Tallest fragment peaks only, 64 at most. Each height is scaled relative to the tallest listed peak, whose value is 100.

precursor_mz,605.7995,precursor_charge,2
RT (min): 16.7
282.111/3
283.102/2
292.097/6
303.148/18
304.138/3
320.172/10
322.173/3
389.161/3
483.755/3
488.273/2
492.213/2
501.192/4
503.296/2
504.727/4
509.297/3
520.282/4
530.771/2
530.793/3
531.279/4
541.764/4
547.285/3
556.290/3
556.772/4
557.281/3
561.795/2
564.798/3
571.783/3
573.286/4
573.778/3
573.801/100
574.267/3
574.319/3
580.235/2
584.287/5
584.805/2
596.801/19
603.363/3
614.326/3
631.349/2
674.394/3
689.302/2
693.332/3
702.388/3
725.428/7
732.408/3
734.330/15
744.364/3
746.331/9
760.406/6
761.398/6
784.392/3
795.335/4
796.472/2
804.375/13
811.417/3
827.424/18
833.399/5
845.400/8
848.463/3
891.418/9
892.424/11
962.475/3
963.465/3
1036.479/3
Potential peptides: {"YRPTIEM[Oxidation]ER": 0.99}
Elemental formula: C51H83N15O17S
Monoisotopic mass: 1209.5812 Da
Error: +2.7 ppm
Intensity explained: 50%
Cleavages seen: 5 of 8
Source protein: Opalin (OPALIN, Q96PE5)
Location: 119-127
Order taken from the database: Y1-R2, P3-T4, M7-E8
Assignments: 282.111 [y4-NH3++], 303.148 [b2-NH3], 320.172 [b2], 573.801 [precursor-CH4SO++], 580.235 [y4], 596.801 [precursor-H2O++], 603.363 [a5], 614.326 [b5-NH3], 631.349 [b5], 693.332 [y5], 732.408 [a6], 760.406 [b6], 827.424 [y7-CH4SO], 891.418 [y7], 1036.479 [b8]

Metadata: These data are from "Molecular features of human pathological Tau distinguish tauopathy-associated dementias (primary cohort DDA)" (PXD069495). The sample material stems from Homo sapiens. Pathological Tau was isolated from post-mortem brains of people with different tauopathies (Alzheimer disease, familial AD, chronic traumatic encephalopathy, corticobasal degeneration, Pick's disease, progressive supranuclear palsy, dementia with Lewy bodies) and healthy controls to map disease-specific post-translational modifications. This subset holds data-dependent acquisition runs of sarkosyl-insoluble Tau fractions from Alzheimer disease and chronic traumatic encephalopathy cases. Conditions of this sample: material: cerebral cortex; clinical group: chronic traumatic encephalopathy; extract: sarkosyl-insoluble fraction. Proteolytic enzyme: trypsin. Tandem mass spectra were obtained on timsTOF Pro.